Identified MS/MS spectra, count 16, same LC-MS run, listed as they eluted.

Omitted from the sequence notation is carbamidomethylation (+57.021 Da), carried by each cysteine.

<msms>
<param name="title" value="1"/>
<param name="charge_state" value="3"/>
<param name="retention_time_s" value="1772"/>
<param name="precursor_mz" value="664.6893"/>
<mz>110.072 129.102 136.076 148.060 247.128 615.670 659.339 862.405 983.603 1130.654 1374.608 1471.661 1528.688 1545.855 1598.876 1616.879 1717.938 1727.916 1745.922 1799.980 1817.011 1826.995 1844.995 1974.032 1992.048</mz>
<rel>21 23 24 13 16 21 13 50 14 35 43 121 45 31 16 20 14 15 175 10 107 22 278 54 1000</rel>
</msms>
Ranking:
1. VRAQYEDIARKSKAEVE - 90%
Calculated monoisotopic mass: 1991.0436 Da
Share of listed intensity explained: 83%
Identified fragments: 148.060: y1, 247.128: y2, 1130.654: y10, 862.405: b7, 1545.855: b13, 1616.879: b14, 1745.922: b15, 1844.995: b16, 1598.876: b14-H2O, 1727.916: b15-H2O, 1826.995: b16-H2O, 1717.938: a15, 1817.011: a16, 1992.048: p, 136.076: Imm-Y

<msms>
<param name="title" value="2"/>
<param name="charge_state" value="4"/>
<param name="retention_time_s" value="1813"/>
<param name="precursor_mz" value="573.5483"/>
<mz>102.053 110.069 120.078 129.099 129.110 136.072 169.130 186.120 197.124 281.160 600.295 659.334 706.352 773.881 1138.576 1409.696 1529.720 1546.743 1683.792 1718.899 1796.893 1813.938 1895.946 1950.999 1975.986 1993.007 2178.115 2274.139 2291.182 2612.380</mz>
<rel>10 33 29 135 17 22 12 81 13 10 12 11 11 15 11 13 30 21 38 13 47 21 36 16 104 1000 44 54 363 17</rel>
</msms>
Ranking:
1. [+42.0106]-AGKPVLHHFNARGRMECIR - 90%
Calculated monoisotopic mass: 2290.1688 Da
Share of listed intensity explained: 79%
Identified fragments: 1409.696: y11, 1546.743: y12, 773.881: y12^2, 1683.792: y13, 1796.893: y14, 1895.946: y15, 1993.007: y16, 2178.115: y18, 706.352: b18^3, 1529.720: y12-NH3, 1975.986: y16-NH3, 281.160: b3-H2O, 2291.182: p, 110.069: Imm-H

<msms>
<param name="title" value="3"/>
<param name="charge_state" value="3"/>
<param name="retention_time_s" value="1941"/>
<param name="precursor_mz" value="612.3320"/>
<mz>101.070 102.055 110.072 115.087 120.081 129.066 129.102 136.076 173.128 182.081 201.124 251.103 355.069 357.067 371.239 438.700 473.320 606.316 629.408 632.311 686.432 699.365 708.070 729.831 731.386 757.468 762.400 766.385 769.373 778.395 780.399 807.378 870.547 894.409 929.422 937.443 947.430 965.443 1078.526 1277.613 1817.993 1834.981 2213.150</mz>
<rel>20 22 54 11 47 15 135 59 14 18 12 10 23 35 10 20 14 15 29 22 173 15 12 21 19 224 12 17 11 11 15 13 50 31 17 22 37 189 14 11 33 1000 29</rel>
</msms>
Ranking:
1. GASRGFSSGSAIAGGVKRVA - 90%
Calculated monoisotopic mass: 1833.9809 Da
Share of listed intensity explained: 75%
Identified fragments: 473.320: y4, 629.408: y6, 686.432: y7, 757.468: y8, 870.547: y9, 129.066: b2, 807.378: b9, 894.409: b10, 965.443: b11, 1078.526: b12, 632.311: b15^2, 438.700: b10-H2O^2, 947.430: b11-H2O, 101.070: a2, 937.443: a11, 1834.981: p, 120.081: Imm-F

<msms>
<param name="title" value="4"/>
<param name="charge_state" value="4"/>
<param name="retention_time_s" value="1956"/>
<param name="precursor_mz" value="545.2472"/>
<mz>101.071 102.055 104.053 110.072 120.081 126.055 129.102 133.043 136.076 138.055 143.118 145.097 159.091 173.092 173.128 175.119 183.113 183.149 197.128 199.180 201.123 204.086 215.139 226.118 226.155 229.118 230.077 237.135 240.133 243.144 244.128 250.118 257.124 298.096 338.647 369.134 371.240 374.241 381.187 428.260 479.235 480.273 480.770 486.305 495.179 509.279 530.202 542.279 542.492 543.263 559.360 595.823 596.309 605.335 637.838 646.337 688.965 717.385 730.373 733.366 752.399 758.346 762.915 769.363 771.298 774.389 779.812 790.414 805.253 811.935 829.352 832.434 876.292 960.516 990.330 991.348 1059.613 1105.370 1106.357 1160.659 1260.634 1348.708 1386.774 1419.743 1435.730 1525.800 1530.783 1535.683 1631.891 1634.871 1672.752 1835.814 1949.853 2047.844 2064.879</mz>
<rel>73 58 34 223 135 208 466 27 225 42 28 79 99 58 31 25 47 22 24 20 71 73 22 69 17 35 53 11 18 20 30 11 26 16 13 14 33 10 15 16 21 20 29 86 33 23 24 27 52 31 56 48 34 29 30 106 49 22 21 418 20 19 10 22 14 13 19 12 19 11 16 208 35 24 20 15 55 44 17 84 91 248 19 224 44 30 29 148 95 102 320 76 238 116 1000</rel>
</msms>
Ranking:
1. IDNYHCDANDKVSCPRTL - 99%
Calculated monoisotopic mass: 2176.9630 Da
Share of listed intensity explained: 51%
Identified fragments: 486.305: y4, 646.337: y5, 733.366: y6, 832.434: y7, 480.770: y8^2, 1260.634: y11, 1535.683: y13, 1672.752: y14, 1835.814: y15, 1949.853: y16, 2064.879: y17, 688.965: y17^3, 229.118: b2, 215.139: y2-H2O, 371.240: y3-H2O, 2047.844: y17-NH3, 201.123: a2, 230.077: internal DN, 244.128: internal DK, 298.096: internal HC, 530.202: internal DNYH, 110.072: Imm-H, 133.043: Imm-C(cam), 136.076: Imm-Y

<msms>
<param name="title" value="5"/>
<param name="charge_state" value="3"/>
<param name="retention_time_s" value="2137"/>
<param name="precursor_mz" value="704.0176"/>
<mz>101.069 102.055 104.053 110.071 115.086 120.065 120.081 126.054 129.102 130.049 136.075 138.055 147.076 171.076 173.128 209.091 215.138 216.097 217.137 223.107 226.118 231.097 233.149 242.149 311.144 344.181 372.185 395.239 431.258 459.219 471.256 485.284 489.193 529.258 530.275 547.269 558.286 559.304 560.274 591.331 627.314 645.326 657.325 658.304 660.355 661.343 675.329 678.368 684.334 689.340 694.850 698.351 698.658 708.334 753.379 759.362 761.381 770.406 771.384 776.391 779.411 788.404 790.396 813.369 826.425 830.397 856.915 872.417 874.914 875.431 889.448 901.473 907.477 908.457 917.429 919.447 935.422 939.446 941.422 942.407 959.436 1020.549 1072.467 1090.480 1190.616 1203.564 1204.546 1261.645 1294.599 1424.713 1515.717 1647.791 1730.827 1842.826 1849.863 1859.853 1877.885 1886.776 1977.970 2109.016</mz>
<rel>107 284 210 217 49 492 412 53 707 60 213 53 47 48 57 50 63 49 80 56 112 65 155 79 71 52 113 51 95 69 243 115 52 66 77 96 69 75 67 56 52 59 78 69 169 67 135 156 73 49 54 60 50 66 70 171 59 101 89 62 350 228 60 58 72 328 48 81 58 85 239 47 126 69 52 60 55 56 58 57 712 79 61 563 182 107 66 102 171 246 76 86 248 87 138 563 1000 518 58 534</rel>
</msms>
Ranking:
1. NKEVSSNAEMIQTSKTEIT - 95%
Calculated monoisotopic mass: 2109.0260 Da
Share of listed intensity explained: 53%
Identified fragments: 120.065: y1, 233.149: y2, 591.331: y5, 678.368: y6, 779.411: y7, 907.477: y8, 1020.549: y9, 372.185: b3, 471.256: b4, 558.286: b5, 645.326: b6, 759.362: b7, 830.397: b8, 959.436: b9, 1090.480: b10, 1203.564: b11, 1647.791: b15, 874.914: b16^2, 1877.885: b17, 939.446: b17^2, 102.055: y1-H2O, 215.138: y2-H2O, 344.181: y3-H2O, 660.355: y6-H2O, 661.343: y6-NH3, 889.448: y8-H2O, 1849.863: y17-H2O, 1977.970: y18-H2O, 226.118: b2-NH3, 627.314: b6-H2O, 813.369: b8-NH3, 941.422: b9-H2O, 942.407: b9-NH3, 1072.467: b10-H2O, 708.334: b13-NH3^2, 1730.827: b16-H2O, 1859.853: b17-H2O, 231.097: internal TE, 242.149: internal IQ, 104.053: Imm-M

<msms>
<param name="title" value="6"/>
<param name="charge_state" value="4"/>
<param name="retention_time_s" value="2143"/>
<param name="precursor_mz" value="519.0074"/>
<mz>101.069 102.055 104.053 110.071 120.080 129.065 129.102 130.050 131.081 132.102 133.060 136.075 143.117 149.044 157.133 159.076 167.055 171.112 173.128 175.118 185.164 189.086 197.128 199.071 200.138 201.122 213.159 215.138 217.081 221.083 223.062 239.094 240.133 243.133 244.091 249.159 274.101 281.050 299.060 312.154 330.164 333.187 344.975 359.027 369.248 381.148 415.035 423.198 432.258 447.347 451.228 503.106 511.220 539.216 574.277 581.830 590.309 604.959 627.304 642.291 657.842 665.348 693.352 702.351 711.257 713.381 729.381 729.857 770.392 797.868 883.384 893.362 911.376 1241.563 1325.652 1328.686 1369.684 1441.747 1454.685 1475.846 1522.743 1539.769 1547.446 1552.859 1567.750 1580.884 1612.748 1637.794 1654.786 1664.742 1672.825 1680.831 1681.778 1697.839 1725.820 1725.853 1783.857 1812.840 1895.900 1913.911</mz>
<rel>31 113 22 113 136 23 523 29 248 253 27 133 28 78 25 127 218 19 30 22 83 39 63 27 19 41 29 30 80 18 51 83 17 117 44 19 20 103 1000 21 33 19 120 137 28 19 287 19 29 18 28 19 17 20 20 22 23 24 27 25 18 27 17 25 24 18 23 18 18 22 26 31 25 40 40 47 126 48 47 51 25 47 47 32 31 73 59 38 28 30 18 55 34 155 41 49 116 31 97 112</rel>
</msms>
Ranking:
1. SADQHGDSLKTTKNEISEL - 99%
Calculated monoisotopic mass: 2072.0022 Da
Share of listed intensity explained: 26%
Identified fragments: 132.102: y1, 590.309: y5, 581.830: y10^2, 159.076: b2, 274.101: b3, 539.216: b5, 711.257: b7, 911.376: b9, 1241.563: b12, 1369.684: b13, 1612.748: b15, 1725.853: b16, 1812.840: b17, 604.959: b17^3, 243.133: y2-H2O, 330.164: y3-H2O, 1654.786: y15-NH3, 893.362: b9-H2O, 797.868: b15-H2O^2, 131.081: a2, 511.220: a5, 883.384: a9, 1697.839: a16, 381.148: internal DQH, 101.069: Imm-Q, 102.055: Imm-E, 110.071: Imm-H

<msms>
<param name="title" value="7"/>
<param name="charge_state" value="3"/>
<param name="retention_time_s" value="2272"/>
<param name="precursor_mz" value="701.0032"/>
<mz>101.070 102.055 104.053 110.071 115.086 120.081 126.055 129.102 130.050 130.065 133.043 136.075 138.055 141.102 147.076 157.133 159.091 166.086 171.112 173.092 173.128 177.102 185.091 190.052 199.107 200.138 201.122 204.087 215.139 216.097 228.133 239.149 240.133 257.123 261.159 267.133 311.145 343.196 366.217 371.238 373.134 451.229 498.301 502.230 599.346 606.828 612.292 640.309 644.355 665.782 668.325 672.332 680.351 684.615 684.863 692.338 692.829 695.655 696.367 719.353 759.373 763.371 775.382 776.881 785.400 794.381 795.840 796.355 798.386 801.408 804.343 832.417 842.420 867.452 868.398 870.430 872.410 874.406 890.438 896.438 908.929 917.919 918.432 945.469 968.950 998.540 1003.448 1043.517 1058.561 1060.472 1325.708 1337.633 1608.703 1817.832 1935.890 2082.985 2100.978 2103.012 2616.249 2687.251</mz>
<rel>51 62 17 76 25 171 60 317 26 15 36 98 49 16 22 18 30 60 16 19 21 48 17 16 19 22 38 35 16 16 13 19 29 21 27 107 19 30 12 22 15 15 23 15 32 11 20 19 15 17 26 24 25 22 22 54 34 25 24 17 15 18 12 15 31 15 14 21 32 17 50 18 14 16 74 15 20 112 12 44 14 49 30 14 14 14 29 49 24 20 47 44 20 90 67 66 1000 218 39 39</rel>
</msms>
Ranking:
1. VREITCDEGCQKMKVTF - 99%
Calculated monoisotopic mass: 2099.9802 Da
Share of listed intensity explained: 46%
Identified fragments: 166.086: y1, 267.133: y2, 498.301: b4, 599.346: b5, 759.373: b6, 874.406: b7, 1003.448: b8, 502.230: b8^2, 1060.472: b9, 804.343: b13^2, 868.398: b14^2, 917.919: b15^2, 1935.890: b16, 239.149: b2-NH3, 120.081: b2-NH3^2, 665.782: b11-H2O^2, 795.840: b13-NH3^2, 1817.832: b15-NH3, 908.929: b15-H2O^2, 2100.978: p, 101.070: Imm-Q, 102.055: Imm-E, 104.053: Imm-M, 133.043: Imm-C(cam)

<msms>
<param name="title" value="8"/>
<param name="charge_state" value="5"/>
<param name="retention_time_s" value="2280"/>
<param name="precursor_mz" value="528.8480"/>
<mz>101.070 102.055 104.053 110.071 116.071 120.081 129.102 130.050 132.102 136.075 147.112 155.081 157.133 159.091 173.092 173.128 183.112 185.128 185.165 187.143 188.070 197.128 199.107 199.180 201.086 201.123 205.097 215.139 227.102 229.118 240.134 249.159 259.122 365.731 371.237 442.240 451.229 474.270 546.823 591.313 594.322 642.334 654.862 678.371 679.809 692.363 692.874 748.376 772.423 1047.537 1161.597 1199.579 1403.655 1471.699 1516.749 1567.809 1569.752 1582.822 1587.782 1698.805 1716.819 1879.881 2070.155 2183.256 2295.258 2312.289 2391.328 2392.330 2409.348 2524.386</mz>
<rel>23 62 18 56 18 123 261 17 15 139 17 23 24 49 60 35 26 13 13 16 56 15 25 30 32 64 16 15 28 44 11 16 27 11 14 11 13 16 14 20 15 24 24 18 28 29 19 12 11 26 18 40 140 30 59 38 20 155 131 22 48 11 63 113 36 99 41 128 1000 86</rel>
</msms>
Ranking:
1. AEM[+15.9949]REQYEALAEKNRRDAEEW - 90%
Calculated monoisotopic mass: 2639.2034 Da
Share of listed intensity explained: 20%
Identified fragments: 205.097: y1, 1403.655: y11, 1516.749: y12, 1587.782: y13, 1716.819: y14, 1879.881: y15, 201.086: b2, 1698.805: y14-H2O, 173.092: a2, 101.070: Imm-Q, 102.055: Imm-E, 104.053: Imm-M, 136.075: Imm-Y, 159.091: Imm-W

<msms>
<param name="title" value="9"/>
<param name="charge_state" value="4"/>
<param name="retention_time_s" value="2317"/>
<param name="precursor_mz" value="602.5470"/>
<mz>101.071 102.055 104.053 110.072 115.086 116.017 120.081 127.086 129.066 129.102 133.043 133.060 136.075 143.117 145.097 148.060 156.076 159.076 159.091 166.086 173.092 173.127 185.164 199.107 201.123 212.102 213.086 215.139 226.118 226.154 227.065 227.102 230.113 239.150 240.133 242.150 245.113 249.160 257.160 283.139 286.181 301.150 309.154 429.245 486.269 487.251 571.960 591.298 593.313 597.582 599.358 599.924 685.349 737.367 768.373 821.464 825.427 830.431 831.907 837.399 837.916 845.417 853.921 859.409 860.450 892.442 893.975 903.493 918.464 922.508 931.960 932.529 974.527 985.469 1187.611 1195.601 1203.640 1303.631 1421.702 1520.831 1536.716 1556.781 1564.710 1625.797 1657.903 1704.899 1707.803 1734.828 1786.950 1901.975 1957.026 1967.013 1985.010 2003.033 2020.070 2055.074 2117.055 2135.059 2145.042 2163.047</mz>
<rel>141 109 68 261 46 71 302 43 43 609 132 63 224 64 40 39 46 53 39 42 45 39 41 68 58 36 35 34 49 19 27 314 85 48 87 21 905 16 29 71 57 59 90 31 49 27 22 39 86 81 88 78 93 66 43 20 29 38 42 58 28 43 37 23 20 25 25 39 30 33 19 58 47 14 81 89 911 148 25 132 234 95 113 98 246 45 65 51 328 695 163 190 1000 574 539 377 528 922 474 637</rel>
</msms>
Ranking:
1. ATQKGIPAGNLRELAHEDTCPE - 99%
Calculated monoisotopic mass: 2406.1598 Da
Share of listed intensity explained: 51%
Identified fragments: 148.060: y1, 245.113: y2, 173.092: b2, 301.150: b3, 429.245: b4, 486.269: b5, 599.358: b6, 1520.831: b15, 1657.903: b16, 1786.950: b17, 893.975: b17^2, 1901.975: b18, 2003.033: b19, 2163.047: b20, 227.102: y2-H2O, 283.139: b3-H2O, 1985.010: b19-H2O, 2145.042: b20-H2O, 145.097: a2, 2135.059: a20, 129.066: internal AG, 212.102: internal TQ-H2O, 226.118: internal PAG, 230.113: internal TQ, 257.160: internal QK, 101.071: Imm-Q, 102.055: Imm-E, 110.072: Imm-H, 133.043: Imm-C(cam)

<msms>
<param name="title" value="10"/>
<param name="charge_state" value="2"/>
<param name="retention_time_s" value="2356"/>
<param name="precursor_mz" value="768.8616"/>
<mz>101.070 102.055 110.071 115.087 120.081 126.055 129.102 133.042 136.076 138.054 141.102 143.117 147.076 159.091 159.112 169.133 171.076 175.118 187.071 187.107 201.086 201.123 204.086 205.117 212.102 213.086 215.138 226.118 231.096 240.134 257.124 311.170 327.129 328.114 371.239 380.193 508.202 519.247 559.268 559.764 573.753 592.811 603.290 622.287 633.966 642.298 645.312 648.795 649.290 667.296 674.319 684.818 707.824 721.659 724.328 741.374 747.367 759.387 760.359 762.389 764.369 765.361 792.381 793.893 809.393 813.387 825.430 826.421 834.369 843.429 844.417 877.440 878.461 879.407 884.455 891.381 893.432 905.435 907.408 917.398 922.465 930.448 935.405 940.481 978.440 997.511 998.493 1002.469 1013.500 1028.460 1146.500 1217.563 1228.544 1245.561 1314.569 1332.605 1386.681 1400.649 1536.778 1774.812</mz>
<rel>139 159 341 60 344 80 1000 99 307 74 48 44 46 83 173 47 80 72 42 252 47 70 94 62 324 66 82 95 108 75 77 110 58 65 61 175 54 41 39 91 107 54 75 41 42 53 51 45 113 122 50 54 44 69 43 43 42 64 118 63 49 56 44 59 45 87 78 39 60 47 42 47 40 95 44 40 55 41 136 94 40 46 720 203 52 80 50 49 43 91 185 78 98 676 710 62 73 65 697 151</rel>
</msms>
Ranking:
1. IRMSGECTPNVSVS - 90%
Calculated monoisotopic mass: 1535.7072 Da
Share of listed intensity explained: 31%
Identified fragments: 205.117: y2, 674.319: b6, 834.369: b7, 935.405: b8, 1146.500: b10, 573.753: b10^2, 1245.561: b11, 1332.605: b12, 187.107: y2-H2O, 917.398: b8-H2O, 1228.544: b11-NH3, 1314.569: b12-H2O, 707.824: b13-NH3^2, 907.408: a8, 760.359: p-NH3^2, 311.170: internal PNV, 102.055: Imm-E, 133.042: Imm-C(cam)

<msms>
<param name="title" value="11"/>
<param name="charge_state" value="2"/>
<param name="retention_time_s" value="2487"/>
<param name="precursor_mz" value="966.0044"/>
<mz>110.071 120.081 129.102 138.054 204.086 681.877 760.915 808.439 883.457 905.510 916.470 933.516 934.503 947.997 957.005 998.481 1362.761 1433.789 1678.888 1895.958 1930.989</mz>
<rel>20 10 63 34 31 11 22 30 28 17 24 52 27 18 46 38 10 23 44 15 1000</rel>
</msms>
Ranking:
1. VTDKGRYLPFGKASGTSF - 90%
Calculated monoisotopic mass: 1929.9949 Da
Share of listed intensity explained: 86%
Identified fragments: 998.481: y10, 808.439: y15^2, 916.470: y17^2, 933.516: b8, 1362.761: b12, 681.877: b12^2, 1433.789: b13, 760.915: b14^2, 1678.888: b16, 883.457: b17^2, 957.005: p-H2O^2, 1930.989: p, 120.081: Imm-F

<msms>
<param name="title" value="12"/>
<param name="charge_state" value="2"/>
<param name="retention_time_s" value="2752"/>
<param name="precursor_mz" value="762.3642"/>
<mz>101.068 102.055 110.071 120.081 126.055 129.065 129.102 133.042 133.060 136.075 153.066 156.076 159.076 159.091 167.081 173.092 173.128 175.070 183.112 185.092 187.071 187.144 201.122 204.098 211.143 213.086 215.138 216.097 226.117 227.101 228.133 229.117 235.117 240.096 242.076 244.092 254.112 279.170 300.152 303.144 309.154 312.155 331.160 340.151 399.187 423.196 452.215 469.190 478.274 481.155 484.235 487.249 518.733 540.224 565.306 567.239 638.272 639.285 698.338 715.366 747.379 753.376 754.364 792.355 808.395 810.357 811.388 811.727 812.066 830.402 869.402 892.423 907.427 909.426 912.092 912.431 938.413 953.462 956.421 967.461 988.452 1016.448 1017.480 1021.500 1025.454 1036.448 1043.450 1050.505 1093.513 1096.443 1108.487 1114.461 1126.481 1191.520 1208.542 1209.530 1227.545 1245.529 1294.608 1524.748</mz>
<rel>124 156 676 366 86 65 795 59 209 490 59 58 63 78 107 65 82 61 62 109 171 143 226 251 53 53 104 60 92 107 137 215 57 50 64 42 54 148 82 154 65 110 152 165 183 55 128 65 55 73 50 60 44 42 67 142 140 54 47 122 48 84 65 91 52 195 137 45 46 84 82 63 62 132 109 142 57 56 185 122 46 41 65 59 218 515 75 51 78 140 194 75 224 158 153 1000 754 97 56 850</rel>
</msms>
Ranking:
1. INIHSGSCSSTTIF - 99%
Calculated monoisotopic mass: 1522.7086 Da
Share of listed intensity explained: 19%
Identified fragments: 279.170: y2, 228.133: b2, 478.274: b4, 565.306: b5, 956.421: b9, 1043.450: b10, 938.413: b9-H2O, 1126.481: b11-H2O, 1227.545: b12-H2O, 110.071: Imm-H, 120.081: Imm-F, 133.042: Imm-C(cam)

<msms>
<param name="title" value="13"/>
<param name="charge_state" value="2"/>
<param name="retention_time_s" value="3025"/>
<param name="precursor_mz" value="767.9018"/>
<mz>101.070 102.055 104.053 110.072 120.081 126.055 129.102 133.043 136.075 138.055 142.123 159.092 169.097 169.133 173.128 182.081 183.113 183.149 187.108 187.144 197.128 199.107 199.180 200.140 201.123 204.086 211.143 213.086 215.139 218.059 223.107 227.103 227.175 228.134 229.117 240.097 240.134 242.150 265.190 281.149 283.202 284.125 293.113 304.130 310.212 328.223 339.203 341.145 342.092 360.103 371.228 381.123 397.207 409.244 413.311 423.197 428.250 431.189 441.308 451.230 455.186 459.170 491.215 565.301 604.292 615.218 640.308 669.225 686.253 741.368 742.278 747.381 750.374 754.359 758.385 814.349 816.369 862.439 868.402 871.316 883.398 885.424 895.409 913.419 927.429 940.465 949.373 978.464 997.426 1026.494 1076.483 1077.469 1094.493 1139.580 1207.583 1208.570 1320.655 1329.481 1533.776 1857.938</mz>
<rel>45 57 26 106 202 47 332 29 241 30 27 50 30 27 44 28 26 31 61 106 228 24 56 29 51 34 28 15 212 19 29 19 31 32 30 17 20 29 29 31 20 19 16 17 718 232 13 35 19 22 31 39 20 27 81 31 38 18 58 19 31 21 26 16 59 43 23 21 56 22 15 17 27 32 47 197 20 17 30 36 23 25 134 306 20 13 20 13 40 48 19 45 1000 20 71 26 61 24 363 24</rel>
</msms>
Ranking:
1. ITLLPNENCAKVY - 99%
Calculated monoisotopic mass: 1533.7861 Da
Share of listed intensity explained: 53%
Identified fragments: 182.081: y1, 281.149: y2, 409.244: y3, 640.308: y5, 754.359: y6, 883.398: y7, 1094.493: y9, 1207.583: y10, 604.292: y10^2, 1320.655: y11, 215.139: b2, 328.223: b3, 441.308: b4, 1076.483: y9-H2O, 1077.469: y9-NH3, 197.128: b2-H2O, 310.212: b3-H2O, 187.144: a2, 413.311: a4, 183.149: internal LP-CO, 199.180: internal LL-CO, 200.140: internal AK, 211.143: internal LP, 227.175: internal LL, 341.145: internal PNE, 455.186: internal PNEN, 615.218: internal PNENC, 686.253: internal PNENCA, 102.055: Imm-E, 133.043: Imm-C(cam), 136.075: Imm-Y

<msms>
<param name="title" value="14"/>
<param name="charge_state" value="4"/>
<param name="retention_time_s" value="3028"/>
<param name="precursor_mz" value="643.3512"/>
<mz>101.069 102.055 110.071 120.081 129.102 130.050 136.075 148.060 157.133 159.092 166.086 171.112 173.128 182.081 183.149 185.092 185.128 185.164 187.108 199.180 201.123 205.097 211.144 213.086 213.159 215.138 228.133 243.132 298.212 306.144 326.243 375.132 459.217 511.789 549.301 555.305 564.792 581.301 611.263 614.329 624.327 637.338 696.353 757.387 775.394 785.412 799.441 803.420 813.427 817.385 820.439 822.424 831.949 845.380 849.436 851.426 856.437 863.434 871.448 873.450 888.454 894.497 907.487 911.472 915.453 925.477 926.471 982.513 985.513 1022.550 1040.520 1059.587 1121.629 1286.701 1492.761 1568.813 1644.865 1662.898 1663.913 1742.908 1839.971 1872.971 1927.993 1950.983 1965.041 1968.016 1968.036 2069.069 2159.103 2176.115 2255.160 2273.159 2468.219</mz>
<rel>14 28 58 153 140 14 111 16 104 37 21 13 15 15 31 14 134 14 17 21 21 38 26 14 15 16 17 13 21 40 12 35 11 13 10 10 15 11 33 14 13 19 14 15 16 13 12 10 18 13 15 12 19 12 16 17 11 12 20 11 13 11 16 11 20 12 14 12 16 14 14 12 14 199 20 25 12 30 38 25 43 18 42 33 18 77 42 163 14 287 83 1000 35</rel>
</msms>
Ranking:
1. ALLPPDATEPHGQLVRDKVVQTW - 90%
Calculated monoisotopic mass: 2569.3653 Da
Share of listed intensity explained: 53%
Identified fragments: 205.097: y1, 306.144: y2, 1662.898: y14, 831.949: y14^2, 982.513: y17^2, 2176.115: y19, 2273.159: y20, 185.128: b2, 298.212: b3, 614.329: y5-H2O, 1644.865: y14-H2O, 2159.103: y19-NH3, 2255.160: y20-H2O, 157.133: a2, 183.149: internal LP-CO, 185.092: internal PD-CO, 185.164: internal LV-CO, 211.144: internal LP, 213.086: internal PD, 213.159: internal LV, 228.133: internal VQ, 611.263: internal PPDATE, 102.055: Imm-E, 110.071: Imm-H, 159.092: Imm-W, 1663.913: y14 M+1

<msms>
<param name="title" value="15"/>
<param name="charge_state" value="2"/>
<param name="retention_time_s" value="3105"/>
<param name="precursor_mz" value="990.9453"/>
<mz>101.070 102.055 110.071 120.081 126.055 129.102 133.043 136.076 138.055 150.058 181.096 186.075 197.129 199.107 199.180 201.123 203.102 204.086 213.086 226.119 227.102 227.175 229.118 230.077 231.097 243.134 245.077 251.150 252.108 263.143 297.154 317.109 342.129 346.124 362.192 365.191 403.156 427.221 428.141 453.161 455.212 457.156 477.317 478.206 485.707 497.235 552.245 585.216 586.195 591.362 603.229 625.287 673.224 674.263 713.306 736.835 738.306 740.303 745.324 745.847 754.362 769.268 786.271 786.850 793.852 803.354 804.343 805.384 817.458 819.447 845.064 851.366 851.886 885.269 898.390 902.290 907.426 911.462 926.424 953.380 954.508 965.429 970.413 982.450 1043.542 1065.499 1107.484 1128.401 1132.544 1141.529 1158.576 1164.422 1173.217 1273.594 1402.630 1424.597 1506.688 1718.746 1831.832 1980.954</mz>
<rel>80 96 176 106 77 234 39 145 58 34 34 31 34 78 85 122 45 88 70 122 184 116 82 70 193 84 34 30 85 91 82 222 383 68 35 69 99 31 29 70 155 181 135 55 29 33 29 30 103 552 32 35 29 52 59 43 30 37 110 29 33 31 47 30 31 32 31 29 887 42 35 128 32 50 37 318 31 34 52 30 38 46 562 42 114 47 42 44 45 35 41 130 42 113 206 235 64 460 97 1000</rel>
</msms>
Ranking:
1. LIIHNPEPEDDESNDLM - 99%
Calculated monoisotopic mass: 1979.8782 Da
Share of listed intensity explained: 42%
Identified fragments: 150.058: y1, 263.143: y2, 1164.422: y10, 227.175: b2, 477.317: b4, 591.362: b5, 817.458: b7, 1043.542: b9, 1158.576: b10, 1273.594: b11, 1402.630: b12, 1718.746: b15, 1831.832: b16, 736.835: b13-NH3^2, 793.852: b14-NH3^2, 851.366: b15-NH3^2, 907.426: b16-H2O^2, 199.180: a2, 982.450: p-NH3^2, 317.109: internal SND, 342.129: internal PED, 365.191: internal IHN, 457.156: internal PEDD, 478.206: internal HNPE, 586.195: internal PEDDE, 102.055: Imm-E, 110.071: Imm-H

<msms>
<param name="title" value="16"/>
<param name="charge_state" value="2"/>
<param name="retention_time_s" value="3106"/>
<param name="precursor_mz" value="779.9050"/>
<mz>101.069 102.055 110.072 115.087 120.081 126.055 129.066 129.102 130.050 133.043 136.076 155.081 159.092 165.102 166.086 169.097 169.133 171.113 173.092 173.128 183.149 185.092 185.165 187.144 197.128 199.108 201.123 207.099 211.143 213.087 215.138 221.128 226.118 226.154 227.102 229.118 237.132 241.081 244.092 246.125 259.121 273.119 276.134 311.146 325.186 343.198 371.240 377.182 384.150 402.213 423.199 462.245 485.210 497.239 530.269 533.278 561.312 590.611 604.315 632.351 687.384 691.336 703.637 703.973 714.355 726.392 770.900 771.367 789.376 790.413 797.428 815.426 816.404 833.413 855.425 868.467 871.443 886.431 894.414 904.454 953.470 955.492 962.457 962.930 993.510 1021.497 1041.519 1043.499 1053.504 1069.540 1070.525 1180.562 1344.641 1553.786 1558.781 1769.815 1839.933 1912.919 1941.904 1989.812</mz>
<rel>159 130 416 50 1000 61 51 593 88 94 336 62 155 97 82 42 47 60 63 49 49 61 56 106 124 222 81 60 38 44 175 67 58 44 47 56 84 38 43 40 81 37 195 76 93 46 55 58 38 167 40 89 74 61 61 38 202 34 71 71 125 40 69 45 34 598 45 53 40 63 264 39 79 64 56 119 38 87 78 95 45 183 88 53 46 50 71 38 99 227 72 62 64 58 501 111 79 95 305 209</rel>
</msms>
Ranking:
1. ITFQNSAAPVQHVF - 99%
Calculated monoisotopic mass: 1557.7940 Da
Share of listed intensity explained: 39%
Identified fragments: 166.086: y1, 402.213: y3, 530.269: y4, 726.392: y6, 797.428: y7, 868.467: y8, 955.492: y9, 1069.540: y10, 215.138: b2, 691.336: b6, 833.413: b8, 1180.562: y11-NH3, 714.355: y13-H2O^2, 197.128: b2-H2O, 187.144: a2, 770.900: p-H2O^2, 273.119: internal NSA, 325.186: internal PVQ, 377.182: internal TFQ, 462.245: internal PVQH, 561.312: internal PVQHV, 101.069: Imm-Q, 110.072: Imm-H, 120.081: Imm-F

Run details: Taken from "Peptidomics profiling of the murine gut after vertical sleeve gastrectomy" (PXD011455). The sample is from Mus musculus. The study asks whether raised plasma GLP-1 and PYY after bariatric surgery come from changes in gut hormone production. Peptides were profiled in stomach, intestinal regions and pancreas of mice after vertical sleeve gastrectomy or sham surgery. Sample details: extract: 80% acetonitrile supernatant, HLB solid phase extraction, reduced and alkylated peptides. Measurement was carried out with no protease digestion. Recorded on Q Exactive.